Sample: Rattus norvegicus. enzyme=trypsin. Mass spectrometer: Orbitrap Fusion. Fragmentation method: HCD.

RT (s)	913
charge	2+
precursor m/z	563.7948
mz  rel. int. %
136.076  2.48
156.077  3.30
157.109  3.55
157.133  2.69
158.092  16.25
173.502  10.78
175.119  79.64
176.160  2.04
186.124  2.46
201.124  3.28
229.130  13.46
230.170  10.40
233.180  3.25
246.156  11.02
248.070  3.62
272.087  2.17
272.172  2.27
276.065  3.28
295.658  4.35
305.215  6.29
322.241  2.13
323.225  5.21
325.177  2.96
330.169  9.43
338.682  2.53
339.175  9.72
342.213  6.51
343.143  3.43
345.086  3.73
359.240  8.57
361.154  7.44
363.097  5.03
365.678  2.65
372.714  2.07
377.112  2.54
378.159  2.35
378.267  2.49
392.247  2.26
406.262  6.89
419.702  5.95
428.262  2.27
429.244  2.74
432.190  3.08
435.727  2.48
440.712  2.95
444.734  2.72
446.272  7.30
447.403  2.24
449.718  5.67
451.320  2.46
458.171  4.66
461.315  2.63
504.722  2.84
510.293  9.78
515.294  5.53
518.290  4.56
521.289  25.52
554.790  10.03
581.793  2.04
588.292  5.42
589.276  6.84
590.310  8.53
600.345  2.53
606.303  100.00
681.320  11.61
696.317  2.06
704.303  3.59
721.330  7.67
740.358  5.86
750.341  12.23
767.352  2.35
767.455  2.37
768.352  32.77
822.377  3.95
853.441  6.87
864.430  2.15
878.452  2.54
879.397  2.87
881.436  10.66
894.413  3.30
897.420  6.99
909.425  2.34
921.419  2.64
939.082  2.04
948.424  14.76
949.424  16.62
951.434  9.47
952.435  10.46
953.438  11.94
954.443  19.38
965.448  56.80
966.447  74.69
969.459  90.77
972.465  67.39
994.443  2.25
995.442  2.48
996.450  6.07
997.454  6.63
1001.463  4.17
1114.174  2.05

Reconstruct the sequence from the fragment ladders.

The neutral mass of the precursor (m/z 563.7948, 2+) is 1125.575 Da.

Starting from water plus a proton (19.018), the y series reads from the C-terminus:
y1 175.119: +156.101 = R
y2 246.156: +71.037 = A
y3 359.240: +113.084 = L/I
y4 446.272: +87.032 = S
y5 606.303: +160.031 = C(+57.02)
y6 721.330: +115.027 = D
How far from the last y ion to MH+? 405.25 = T with the terminal +304.21

The b series goes from the N-terminus, and its starting value is a proton (1.007):
b1 406.262: +405.255 = T with the terminal +304.21
b2 521.289: +115.027 = D
b3 681.320: +160.031 = C(+57.02)
b4 768.352: +87.032 = S
b5 881.436: +113.084 = L/I
Between the last b ion and the whole peptide (MH+ - H2O): 227.14 = a gap, perhaps A + R, or L/I + N, or Q + V

The peptide [TMTpro]-TDC[Carbamidomethyl]SLAR is the match, with a theoretical mass of 1125.577 Da. The ladders do not distinguish L from I.

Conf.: confident
Fragment ions:
606.303 y5
175.119 y1
768.352 b4
521.289 b2
158.092 y1-NH3
229.130 y2-NH3
750.341 b4-H2O
681.320 b3
246.156 y2
881.436 b5
554.790 parent-H2O^2+
359.240 y3
721.330 y6
361.154 int. C[Carbamidomethyl]SL
446.272 y4
406.262 b1
853.441 a5
589.276 y5-NH3
342.213 y3-NH3
305.215 whole tag
740.358 a4
588.292 y5-H2O
363.097 int. DC[Carbamidomethyl]S
345.086 int. DC[Carbamidomethyl]S-H2O
704.303 y6-NH3
157.109 y1-H2O
343.143 int. C[Carbamidomethyl]SL-H2O
432.190 int. C[Carbamidomethyl]SLA
429.244 y4-NH3
378.267 a1
428.262 y4-H2O